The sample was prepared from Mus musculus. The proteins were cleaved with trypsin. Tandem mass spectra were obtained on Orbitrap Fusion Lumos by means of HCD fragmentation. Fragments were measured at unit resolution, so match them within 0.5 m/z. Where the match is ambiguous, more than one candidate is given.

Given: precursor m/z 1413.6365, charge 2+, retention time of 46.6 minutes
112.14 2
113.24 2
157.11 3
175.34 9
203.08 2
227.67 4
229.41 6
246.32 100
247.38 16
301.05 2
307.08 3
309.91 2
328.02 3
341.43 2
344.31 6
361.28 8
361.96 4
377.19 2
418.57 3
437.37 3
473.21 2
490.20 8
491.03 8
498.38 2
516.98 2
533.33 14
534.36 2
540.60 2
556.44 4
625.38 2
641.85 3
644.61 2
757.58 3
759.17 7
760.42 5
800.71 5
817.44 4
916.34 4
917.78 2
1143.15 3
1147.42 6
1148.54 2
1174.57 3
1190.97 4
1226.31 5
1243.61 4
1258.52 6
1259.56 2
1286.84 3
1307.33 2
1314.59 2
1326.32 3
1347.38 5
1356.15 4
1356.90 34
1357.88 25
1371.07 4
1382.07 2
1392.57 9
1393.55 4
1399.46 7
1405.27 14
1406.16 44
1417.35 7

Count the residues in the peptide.
27 residues long.

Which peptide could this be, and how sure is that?
DSSSRPETGPNESPAATPEVPTEEDAR
Assignment confidence: secure, 99%

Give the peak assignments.
157.11 y1-H2O
175.34 y1
203.08 b2
246.32 y2
344.31 y3-NH3
361.28 y3
377.19 b4
473.21 y4-NH3
490.20 y4
533.33 b5
534.36 b5 13C
817.44 y7
916.34 y8
1243.61 y11
1314.59 y12